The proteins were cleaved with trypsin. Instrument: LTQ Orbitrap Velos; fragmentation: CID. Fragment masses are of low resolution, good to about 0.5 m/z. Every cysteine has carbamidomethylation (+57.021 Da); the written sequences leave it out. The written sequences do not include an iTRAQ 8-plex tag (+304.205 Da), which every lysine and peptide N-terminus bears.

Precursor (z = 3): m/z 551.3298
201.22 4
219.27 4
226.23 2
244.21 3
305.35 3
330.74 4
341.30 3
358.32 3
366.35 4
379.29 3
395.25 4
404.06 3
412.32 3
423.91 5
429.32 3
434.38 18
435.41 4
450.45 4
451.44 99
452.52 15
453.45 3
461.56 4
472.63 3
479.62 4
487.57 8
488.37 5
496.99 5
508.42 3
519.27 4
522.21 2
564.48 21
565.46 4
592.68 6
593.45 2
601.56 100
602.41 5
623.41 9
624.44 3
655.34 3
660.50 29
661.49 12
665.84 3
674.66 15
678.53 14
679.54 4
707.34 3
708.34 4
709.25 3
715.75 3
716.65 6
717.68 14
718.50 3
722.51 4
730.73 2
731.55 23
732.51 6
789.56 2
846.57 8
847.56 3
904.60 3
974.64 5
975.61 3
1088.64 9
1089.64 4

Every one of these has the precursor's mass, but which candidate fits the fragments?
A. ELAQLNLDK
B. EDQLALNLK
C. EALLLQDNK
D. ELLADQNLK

D
Ion types: b and y; matched: 5 for A, 9 for B, 6 for C and 13 for D.

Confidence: 0.99
Fragment ions:
- 366.35: b4++
- 423.91: b5++
- 434.38: b1
- 435.41: b1 iso1
- 451.44: y1
- 452.52: y1 iso1
- 496.99: y6++
- 564.48: y2
- 565.46: y2 iso1
- 601.56: b8++
- 660.50: b3
- 678.53: y3
- 679.54: y3 iso1
- 731.55: b4
- 732.51: b4 iso1
- 789.56: y4-NH3
- 846.57: b5
- 847.56: b5 iso1
- 904.60: y5-NH3
- 974.64: b6
- 1088.64: b7
- 1089.64: b7 iso1